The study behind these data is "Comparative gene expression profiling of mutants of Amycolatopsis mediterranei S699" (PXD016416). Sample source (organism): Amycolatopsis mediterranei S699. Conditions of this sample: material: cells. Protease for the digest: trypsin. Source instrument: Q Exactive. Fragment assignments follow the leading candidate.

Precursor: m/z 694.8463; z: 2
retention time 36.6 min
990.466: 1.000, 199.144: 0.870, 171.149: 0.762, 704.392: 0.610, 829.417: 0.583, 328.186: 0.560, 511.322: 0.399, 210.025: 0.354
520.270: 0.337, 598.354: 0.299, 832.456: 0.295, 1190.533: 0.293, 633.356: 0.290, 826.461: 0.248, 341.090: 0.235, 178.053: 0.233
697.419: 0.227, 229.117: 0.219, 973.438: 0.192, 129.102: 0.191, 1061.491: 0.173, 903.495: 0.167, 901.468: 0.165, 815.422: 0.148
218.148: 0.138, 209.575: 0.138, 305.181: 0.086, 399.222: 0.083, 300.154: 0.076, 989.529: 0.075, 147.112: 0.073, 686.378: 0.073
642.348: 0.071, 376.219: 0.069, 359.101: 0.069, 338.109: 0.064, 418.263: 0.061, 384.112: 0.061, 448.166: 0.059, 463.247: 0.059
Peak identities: 147.112 is y1; 218.148 is y2; 511.322 is y5; 598.354 is y6; 697.419 is y7; 826.461 is y8; 989.529 is y9; 129.102 is y1-H2O
Match: GNGGNYEVSPPVAK - 90%
Mods: none | Calculated monoisotopic mass: 1387.6732 Da | Share of listed intensity explained: 16% | From protein: DUF4333 domain-containing protein (RAM_24825, A0A9R0NZF2) | Position in protein: 242-255 | Organism: Amycolatopsis mediterranei